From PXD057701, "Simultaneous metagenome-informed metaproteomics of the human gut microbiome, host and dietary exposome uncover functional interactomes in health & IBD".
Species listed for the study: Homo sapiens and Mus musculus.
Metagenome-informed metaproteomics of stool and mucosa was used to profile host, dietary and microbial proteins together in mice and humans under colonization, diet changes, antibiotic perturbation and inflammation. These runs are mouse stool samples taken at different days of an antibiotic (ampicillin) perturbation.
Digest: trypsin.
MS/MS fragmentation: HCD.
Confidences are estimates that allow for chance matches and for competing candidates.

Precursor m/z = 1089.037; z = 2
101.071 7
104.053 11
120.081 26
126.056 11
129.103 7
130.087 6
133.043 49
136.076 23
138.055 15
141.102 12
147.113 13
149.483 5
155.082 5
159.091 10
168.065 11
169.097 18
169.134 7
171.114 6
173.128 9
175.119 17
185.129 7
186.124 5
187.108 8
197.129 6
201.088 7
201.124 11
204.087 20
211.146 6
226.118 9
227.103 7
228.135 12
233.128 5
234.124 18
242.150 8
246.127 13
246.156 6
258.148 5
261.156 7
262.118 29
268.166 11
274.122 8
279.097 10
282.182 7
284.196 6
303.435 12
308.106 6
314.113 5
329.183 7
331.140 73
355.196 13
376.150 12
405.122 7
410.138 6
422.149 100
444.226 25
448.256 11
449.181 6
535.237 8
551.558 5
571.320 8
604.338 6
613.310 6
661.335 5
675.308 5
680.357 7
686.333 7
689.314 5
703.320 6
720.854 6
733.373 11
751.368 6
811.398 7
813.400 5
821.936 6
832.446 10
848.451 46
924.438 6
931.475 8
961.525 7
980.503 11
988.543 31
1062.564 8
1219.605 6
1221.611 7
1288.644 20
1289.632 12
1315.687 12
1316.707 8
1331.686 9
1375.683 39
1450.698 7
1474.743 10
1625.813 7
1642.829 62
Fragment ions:
y(1) 147.11
y(5) 604.34
y(6) 733.37
y(7) 832.45
y(11) 1288.64
y(12) 1375.68
y(13) 1474.74
y(15) 1642.83
y(15)²⁺ 821.94
b(2) 262.12
b(3) 422.15
b(4) 535.24
b(6) 703.32
y(1)-H2O 129.10
y(1)-NH3 130.09
y(2)-NH3 258.15
y(15)-NH3 1625.81
y(15)-NH3²⁺ 813.40
b(3)-NH3 405.12
a(2) 234.12
internal PAV 268.17
internal LPA 282.18
internal SLQ 329.18
internal PAVS 355.20
imm Q 101.07
imm M 104.05
imm F 120.08
imm C(cam) 133.04
Rank 1: NFC(cam)LPAVSPDMIVEESLQK (99%)
Modifications: carbamidomethylation on C3
Elemental formula: C95H153N23O31S2
Intensity explained: 42%
Bonds covered: 10 of 18
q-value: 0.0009
Taxon: Mus musculus
Measured neutral mass: 2176.059 Da
Order not fixed by the main ion series: N1-F2, P5-A6, P9-I12, E15-Q18